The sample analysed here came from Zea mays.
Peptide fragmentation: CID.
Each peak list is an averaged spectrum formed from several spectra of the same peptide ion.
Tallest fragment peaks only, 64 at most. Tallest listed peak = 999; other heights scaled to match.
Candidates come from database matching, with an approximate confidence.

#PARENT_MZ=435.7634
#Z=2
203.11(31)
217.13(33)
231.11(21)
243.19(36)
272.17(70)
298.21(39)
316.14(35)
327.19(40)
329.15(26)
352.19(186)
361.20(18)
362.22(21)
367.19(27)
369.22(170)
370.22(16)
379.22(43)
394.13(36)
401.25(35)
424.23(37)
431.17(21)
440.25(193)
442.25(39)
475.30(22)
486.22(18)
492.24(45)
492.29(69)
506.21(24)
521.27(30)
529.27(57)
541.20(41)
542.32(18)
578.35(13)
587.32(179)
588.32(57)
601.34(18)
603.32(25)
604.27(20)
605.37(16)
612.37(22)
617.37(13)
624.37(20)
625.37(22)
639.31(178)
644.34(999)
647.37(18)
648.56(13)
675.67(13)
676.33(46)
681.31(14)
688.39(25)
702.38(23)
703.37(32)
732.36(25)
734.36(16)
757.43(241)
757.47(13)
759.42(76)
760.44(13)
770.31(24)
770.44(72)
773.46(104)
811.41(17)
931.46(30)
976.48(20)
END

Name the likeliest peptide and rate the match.
LLGFAPPR
Confidence: confident, 99%

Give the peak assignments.
ion	m/z
y6	644.34
y7	757.43
y4	440.25
y3-17	352.19
y5	587.32
y3	369.22
y2	272.17
y3 isotope	370.22